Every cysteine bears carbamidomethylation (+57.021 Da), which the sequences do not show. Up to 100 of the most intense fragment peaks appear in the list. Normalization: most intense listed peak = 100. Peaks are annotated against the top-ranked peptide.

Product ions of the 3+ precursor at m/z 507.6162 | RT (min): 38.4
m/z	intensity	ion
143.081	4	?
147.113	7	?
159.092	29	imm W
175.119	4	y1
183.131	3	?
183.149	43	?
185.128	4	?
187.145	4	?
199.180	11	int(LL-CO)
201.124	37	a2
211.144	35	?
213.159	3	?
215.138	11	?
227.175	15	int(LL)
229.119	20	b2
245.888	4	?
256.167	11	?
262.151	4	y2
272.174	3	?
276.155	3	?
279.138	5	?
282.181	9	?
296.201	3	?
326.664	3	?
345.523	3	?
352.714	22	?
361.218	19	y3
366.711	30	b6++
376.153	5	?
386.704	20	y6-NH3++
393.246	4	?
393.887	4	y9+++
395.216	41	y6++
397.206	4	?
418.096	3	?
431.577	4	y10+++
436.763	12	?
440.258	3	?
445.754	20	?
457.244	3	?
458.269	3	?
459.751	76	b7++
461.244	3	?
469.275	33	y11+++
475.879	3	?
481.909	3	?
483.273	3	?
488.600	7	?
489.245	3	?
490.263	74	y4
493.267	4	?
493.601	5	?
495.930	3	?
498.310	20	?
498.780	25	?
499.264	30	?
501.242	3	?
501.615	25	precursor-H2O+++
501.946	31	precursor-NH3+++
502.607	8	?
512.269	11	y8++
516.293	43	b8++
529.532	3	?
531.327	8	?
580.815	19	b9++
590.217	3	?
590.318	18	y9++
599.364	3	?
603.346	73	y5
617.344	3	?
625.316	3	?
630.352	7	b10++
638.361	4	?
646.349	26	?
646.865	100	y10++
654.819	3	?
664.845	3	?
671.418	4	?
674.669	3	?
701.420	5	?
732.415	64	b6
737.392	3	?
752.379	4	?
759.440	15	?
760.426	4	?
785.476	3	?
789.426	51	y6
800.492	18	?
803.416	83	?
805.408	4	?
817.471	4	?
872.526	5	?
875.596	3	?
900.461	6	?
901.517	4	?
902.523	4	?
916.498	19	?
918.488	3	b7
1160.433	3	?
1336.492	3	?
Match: DLLRPHWLEVSR
Confidence in the match: confident
PTMs: none
Molecular formula: C69H109N21O18
Share of listed intensity explained: 59%
Bond coverage: 10 of 11
Neutral mass: 1519.827 Da

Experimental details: Sample conditions: run type: standard. The technique used to fragment the peptides was HCD. Sample: chemically synthesised peptides.